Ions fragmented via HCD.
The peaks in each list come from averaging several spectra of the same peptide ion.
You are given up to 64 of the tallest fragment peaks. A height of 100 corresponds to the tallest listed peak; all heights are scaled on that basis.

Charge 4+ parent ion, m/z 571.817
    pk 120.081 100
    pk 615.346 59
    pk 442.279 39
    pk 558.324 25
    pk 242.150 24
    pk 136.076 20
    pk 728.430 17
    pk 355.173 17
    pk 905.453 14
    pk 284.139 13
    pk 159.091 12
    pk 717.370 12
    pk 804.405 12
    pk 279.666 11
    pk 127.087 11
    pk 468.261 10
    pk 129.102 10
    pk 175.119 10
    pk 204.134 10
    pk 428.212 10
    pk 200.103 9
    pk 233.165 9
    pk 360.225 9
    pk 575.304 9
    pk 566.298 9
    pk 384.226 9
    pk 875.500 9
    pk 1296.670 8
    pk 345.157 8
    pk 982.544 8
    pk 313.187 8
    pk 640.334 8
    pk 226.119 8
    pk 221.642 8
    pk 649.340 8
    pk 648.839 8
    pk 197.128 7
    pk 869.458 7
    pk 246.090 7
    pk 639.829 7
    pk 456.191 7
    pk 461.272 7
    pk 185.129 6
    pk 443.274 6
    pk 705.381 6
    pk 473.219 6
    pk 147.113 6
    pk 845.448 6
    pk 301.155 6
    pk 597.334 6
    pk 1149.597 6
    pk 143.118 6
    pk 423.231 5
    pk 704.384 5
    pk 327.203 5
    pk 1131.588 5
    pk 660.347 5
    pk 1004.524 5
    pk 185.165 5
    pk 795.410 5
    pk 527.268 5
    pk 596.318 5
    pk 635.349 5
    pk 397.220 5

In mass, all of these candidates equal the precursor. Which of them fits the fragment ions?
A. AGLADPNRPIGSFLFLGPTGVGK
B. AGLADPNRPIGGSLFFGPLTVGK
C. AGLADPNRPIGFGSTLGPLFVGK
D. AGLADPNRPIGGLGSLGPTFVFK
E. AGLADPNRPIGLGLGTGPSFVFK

The answer is A. b and y ions with a match: 18 for A, 8 for B, 7 for C, 7 for D and 7 for E.

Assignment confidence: secure, 99%
Peak assignments:
| m/z | ion |
|---|---|
| 120.081 | immonium F |
| 129.102 | y1-H2O |
| 147.113 | y1 |
| 185.129 | int(LA) |
| 204.134 | y2 |
| 242.150 | b3 |
| 279.666 | y6++ |
| 313.187 | b4 |
| 360.225 | y4 |
| 428.212 | b5 |
| 461.272 | y5 |
| 558.324 | y6 |
| 566.298 | b12-H2O++ |
| 575.304 | b12++ |
| 597.334 | y7-H2O |
| 615.346 | y7 |
| 639.829 | b13-H2O++ |
| 640.334 | b13-H2O++ isotope |
| 648.839 | b13++ |
| 649.340 | b13++ isotope |
| 705.381 | b14++ |
| 728.430 | y8 |
| 795.410 | b8 |
| 875.500 | y9 |
| 1131.588 | b12-H2O |
| 1149.597 | b12 |
| 1296.670 | b13 |